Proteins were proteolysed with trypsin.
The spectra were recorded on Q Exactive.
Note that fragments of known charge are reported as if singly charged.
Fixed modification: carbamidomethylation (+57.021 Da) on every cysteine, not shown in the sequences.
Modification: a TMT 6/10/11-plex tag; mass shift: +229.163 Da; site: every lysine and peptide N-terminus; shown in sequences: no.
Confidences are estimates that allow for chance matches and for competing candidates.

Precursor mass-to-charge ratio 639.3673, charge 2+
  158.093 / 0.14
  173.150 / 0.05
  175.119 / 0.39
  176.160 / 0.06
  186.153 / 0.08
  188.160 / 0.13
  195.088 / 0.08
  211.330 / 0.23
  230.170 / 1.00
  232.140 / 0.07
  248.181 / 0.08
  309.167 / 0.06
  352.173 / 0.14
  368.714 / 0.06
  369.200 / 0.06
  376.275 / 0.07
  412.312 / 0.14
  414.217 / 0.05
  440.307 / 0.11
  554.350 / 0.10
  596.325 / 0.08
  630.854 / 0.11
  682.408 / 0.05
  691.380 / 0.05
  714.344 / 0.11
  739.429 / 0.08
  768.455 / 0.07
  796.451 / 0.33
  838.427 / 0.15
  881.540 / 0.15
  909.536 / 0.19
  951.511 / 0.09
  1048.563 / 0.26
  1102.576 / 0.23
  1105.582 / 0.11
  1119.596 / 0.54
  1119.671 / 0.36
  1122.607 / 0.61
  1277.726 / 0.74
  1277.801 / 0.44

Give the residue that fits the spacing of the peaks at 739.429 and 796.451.
The spacing comes out at 57.022. That corresponds to glycine (G), residue mass 57.021.

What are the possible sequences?
PINQGGIHGR (prob. 0.99)

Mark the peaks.
  230.17 intact tag
  1277.73 parent
  175.12 y1
  796.45 b6
  909.54 b7
  881.54 a7
  838.43 y8
  412.31 a2
  352.17 y3-NH3
  158.09 y1-NH3
  630.85 parent-NH3++
  440.31 b2
  554.35 b3
  951.51 y9
  596.33 y6
  739.43 b5
  232.14 y2
  768.46 a6
  369.20 y3
  682.41 b4

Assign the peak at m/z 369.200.
m/z 369.200 represents y3, namely the last 3 residues (HGR), charge 1+.

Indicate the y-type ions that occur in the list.
y1, y2, y3, y6, y8 and y9.

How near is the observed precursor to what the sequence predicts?
Theory gives m/z 639.3674; the error is then -0.2 ppm.